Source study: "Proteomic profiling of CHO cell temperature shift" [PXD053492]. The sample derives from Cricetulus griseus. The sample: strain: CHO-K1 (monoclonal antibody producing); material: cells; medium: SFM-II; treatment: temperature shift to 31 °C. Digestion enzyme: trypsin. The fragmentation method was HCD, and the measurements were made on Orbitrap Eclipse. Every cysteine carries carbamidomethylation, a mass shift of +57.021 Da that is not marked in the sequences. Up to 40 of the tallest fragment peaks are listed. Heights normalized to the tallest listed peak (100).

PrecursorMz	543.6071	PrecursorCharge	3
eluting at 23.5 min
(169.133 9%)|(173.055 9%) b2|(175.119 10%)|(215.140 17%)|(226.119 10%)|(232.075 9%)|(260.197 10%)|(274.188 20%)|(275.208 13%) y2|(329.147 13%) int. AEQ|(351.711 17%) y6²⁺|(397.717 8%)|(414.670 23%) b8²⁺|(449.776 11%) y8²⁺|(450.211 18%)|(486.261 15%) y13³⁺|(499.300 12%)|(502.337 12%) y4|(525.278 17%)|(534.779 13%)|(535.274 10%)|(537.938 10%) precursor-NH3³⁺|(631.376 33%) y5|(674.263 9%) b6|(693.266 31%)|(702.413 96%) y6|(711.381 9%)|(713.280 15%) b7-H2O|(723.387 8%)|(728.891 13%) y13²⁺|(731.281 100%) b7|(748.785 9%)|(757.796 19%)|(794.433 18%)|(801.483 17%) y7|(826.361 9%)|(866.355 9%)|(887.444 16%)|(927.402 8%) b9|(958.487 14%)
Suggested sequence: GDDKEEGPVAEQVKK, 99%
Modified residues: none; Precursor mass error: -3.6 ppm; Bond coverage: 8 of 14; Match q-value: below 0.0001; Observed mass: 1627.799 Da; Order not shown by the fragments: G1-D2, D3-E6, Q12-V13